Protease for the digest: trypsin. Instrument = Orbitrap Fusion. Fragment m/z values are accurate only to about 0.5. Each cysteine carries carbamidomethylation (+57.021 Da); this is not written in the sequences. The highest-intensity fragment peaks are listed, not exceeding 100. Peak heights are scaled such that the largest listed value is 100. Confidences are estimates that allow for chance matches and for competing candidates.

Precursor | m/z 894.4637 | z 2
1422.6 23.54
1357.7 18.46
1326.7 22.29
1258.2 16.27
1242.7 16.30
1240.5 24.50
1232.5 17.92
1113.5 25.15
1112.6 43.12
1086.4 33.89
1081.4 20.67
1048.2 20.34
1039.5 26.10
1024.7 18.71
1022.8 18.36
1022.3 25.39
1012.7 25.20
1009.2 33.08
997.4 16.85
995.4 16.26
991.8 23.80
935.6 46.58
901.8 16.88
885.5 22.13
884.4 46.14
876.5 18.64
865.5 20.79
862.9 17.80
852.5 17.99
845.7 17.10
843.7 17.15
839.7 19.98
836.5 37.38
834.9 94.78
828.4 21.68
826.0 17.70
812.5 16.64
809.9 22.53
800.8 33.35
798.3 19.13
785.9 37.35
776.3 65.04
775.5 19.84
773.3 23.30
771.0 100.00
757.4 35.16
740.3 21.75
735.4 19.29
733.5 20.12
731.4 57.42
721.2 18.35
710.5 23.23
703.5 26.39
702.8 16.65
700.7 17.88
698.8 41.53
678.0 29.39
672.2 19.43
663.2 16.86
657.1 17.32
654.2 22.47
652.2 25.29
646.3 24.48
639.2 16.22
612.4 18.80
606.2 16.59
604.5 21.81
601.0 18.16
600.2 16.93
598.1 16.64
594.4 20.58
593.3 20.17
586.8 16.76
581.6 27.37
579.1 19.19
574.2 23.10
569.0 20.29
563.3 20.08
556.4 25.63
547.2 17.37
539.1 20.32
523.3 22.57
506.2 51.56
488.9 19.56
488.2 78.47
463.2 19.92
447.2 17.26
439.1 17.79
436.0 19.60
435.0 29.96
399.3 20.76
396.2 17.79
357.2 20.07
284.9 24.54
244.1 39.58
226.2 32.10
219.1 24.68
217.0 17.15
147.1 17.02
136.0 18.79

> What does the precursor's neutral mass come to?
Multiplying (m/z − 1.00728) by 2 gives a neutral mass of 1786.913 Da.

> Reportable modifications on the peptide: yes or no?
Yes, the peptide has oxidation on M1.

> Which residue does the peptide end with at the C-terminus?
K, that is, lysine.

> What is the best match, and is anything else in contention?
M[Oxidation]ATDLKDLAEIQQAPK
Match probability: 0.98
Other contenders: none in contention

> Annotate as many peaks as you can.
| m/z | ion |
|---|---|
| 147.1 | y1 |
| 244.1 | y2 |
| 884.4 | y8 |
| 997.4 | y9 |
| 1112.6 | y10 |
| 1240.5 | y11 |
| 785.9 | y14²⁺ |
| 219.1 | b2 |
| 435.0 | b4 |
| 488.2 | b9²⁺ |
| 226.2 | y2-H2O |
| 773.3 | b7-H2O |
| 1086.4 | b10-H2O |
| 1113.5 | y10 iso1 |

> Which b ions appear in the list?
b2, b4 and b9.

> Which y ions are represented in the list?
y1, y2, y8, y9, y10, y11 and y14.

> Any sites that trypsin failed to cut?
1 altogether: after K6.